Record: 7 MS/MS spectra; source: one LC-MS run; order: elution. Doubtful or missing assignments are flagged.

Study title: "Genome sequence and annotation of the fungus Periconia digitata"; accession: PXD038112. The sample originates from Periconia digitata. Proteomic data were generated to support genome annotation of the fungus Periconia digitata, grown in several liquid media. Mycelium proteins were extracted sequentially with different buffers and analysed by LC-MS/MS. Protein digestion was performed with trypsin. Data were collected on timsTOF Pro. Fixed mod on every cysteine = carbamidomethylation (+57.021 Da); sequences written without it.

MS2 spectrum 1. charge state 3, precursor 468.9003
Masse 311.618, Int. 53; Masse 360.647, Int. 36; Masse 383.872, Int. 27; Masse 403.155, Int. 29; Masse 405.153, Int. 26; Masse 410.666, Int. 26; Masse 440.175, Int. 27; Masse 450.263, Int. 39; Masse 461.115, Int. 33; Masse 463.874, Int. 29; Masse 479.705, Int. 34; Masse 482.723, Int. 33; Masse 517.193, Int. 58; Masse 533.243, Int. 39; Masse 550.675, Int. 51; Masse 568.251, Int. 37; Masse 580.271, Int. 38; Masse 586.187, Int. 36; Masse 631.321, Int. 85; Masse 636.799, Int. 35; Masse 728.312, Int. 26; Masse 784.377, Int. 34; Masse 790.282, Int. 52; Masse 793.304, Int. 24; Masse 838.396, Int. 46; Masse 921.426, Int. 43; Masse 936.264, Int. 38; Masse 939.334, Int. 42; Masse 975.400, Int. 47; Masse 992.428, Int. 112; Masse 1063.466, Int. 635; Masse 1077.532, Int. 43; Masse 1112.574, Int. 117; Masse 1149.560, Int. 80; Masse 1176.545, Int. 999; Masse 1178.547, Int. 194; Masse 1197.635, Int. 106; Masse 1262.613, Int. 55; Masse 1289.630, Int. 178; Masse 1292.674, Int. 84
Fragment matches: nothing assigned
Best match: no reliable match

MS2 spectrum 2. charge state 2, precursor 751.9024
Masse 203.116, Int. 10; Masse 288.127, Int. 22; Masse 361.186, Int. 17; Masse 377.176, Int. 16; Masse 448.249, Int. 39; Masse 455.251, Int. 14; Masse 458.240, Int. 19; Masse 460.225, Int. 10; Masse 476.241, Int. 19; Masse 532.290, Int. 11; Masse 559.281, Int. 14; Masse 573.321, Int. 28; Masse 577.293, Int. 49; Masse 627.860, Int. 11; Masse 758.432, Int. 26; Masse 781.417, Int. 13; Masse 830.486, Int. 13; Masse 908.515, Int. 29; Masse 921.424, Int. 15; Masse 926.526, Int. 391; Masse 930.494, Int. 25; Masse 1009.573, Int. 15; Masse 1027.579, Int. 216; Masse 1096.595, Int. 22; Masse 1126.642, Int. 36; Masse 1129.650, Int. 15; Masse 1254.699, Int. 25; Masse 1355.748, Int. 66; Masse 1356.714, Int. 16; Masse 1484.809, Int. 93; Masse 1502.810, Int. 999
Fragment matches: [(573.32, "y5"), (758.43, "y7 +GK"), (926.53, "y9 +PA"), (1027.58, "y10 +T"), (1126.64, "y11 +V"), (1254.70, "y13 +GA"), (627.86, "y13++"), (1355.75, "y14 +T"), (377.18, "b4"), (476.24, "b5 +V"), (577.29, "b6 +T"), (930.49, "b10"), (1356.71, "b14"), (908.52, "y9-H2O"), (455.25, "y9-NH3++"), (1009.57, "y10-H2O"), (458.24, "b5-H2O"), (559.28, "b6-H2O"), (1502.81, "precursor")]
Best match: FTGAVTPAGKPDLTK
Confidence: 0.99
Chemical formula: C68H111N17O21; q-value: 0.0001; Taxon: Periconia digitata

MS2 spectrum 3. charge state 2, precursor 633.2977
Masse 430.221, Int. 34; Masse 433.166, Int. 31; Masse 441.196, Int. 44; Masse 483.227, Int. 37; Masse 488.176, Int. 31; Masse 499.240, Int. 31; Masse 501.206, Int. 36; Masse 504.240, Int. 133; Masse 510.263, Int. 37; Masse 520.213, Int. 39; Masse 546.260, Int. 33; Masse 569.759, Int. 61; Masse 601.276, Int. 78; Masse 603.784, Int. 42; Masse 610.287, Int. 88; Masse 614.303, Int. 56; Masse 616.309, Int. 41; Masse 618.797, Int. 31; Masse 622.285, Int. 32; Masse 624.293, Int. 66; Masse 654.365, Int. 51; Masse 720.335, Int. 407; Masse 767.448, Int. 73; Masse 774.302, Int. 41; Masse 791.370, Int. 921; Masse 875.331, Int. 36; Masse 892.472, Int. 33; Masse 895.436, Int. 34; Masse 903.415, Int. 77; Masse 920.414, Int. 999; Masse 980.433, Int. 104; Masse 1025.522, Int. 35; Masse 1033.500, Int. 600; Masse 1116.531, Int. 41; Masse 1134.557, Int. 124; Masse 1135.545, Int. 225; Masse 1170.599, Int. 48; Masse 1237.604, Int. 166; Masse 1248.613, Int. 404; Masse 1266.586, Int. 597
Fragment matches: [(720.34, "y6"), (791.37, "y7 +A"), (920.41, "y8 +E"), (1033.50, "y9 +I"), (1134.56, "y10 +T"), (546.26, "b5"), (1116.53, "y10-H2O"), (624.29, "precursor-H2O++")]
Best match: MTIEASEDELK
Confidence: 0.99
Chemical formula: C52H88N12O22S; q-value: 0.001; Taxon: Periconia digitata

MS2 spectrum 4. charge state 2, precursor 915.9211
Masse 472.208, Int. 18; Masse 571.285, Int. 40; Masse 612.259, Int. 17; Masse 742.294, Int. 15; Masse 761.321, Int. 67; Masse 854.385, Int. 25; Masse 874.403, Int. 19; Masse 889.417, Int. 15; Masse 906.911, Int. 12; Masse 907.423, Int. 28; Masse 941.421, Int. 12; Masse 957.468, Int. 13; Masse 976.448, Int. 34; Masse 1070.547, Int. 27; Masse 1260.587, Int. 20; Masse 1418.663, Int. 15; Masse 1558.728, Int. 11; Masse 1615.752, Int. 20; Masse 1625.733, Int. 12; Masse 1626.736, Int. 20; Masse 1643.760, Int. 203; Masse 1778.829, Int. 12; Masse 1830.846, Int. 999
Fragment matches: [(761.32, "y8"), (874.40, "y9 +L"), (1260.59, "y13"), (1558.73, "y16 +AQV"), (1615.75, "y17 +G"), (472.21, "b5"), (571.29, "b6 +V"), (957.47, "b10"), (1070.55, "b11 +L"), (907.42, "precursor-NH3++"), (1830.85, "precursor")]
Best match: SQGAQVTGDILGGPGGCEK
Confidence: 0.90
Chemical formula: C74H123N23O29S; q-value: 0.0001; Taxon: Periconia digitata

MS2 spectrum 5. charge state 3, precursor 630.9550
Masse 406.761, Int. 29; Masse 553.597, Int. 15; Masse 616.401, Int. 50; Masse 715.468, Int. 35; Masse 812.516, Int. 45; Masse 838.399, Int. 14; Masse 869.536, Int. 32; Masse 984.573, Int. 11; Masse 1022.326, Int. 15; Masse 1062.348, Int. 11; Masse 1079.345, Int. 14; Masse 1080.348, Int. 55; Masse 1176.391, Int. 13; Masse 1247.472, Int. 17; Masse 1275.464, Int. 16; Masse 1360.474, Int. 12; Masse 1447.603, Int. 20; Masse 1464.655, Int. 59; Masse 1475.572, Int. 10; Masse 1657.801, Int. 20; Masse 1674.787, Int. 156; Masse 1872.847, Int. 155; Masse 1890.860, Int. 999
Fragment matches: [(616.40, "y6"), (715.47, "y7 +V"), (812.52, "y8 +P"), (406.76, "y8++"), (869.54, "y9 +G"), (984.57, "y10 +D"), (1464.66, "y14"), (1674.79, "y16 +PI"), (1022.33, "b9"), (1079.35, "b10 +G"), (1176.39, "b11 +P"), (1275.46, "b12 +V"), (1475.57, "b14 +TV"), (1447.60, "y14-NH3"), (1247.47, "a12"), (1890.86, "precursor")]
Best match: SEPIPESNDGPVTVVVAK, carrying an iron(III) ion in place of three protons (+52.911 Da) at an undetermined site
Confidence: 0.40

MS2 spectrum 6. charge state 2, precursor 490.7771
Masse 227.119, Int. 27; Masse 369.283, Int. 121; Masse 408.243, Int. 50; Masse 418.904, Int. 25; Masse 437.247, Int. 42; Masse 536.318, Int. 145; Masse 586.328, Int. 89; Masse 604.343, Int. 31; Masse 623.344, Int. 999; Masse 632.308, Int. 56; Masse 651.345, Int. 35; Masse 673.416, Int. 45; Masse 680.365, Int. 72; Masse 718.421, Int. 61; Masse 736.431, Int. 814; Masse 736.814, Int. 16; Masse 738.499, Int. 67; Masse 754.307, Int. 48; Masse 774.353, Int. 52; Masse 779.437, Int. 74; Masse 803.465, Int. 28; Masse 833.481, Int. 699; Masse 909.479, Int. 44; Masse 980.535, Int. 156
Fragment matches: [(437.25, "y3 +YVR"), (536.32, "y4 +V"), (623.34, "y5 +S"), (736.43, "y6 +L"), (833.48, "y7 +P"), (718.42, "y6-H2O"), (408.24, "y7-H2O++"), (227.12, "b2-H2O")]
Best match: FPLSVYVR
Confidence: 0.99
Chemical formula: C48H73N11O11; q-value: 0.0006; Taxon: Periconia digitata

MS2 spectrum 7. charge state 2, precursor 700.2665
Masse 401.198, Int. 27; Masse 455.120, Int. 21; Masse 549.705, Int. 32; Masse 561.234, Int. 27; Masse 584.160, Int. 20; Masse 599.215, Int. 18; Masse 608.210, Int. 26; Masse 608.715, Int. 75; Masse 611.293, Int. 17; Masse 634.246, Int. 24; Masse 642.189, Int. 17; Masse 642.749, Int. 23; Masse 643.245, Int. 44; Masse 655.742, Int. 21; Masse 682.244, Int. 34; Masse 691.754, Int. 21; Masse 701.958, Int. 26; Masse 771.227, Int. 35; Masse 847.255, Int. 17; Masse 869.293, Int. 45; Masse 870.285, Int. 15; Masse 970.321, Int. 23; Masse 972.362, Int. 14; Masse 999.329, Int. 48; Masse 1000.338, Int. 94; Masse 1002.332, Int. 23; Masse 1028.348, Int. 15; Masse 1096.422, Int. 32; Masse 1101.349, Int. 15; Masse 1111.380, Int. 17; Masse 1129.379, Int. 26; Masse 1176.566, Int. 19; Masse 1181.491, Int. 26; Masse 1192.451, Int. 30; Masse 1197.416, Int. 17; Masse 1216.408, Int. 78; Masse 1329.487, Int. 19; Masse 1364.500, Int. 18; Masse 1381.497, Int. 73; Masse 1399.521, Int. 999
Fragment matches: [(771.23, "y7"), (870.29, "y8 +V"), (401.20, "b4"), (999.33, "b9"), (1197.42, "y11-H2O"), (611.29, "b6-H2O"), (691.75, "precursor-NH3++"), (1399.52, "precursor")]
Best match: ALSEEVEGMPLGD + an iron(III) ion in place of three protons (+52.911 Da) (site open)
Confidence: 0.40